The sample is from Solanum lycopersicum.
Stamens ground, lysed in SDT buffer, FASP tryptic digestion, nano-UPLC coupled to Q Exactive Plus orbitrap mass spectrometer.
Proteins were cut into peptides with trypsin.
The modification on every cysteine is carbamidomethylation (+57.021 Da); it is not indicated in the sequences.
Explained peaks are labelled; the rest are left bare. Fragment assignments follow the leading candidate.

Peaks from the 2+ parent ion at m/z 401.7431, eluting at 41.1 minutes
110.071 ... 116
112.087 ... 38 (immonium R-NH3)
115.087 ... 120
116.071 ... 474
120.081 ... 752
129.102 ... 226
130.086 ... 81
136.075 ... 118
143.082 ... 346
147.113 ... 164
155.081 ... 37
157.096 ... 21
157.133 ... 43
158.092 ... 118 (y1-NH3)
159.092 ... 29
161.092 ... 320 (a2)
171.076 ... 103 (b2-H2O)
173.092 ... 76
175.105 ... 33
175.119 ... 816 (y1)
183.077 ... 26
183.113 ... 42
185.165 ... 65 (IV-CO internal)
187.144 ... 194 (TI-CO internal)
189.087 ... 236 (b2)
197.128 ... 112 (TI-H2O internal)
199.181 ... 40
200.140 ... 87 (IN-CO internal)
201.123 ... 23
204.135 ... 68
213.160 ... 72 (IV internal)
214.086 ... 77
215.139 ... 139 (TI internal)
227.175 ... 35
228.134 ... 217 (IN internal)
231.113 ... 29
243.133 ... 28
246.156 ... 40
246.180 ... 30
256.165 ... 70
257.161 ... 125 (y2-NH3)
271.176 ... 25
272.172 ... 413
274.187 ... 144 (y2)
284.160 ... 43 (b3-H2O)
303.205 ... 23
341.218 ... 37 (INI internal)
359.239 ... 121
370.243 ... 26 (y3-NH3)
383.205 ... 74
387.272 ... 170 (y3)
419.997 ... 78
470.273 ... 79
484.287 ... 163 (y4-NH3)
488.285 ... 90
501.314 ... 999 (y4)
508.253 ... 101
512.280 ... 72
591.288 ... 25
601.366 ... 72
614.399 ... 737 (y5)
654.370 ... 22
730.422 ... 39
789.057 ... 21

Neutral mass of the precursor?
Mass (neutral) 801.472 Da, computed as (m/z − 1.00728) × 2.

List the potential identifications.
STINIVR (high)

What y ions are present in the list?
y1, y2, y3, y4 and y5.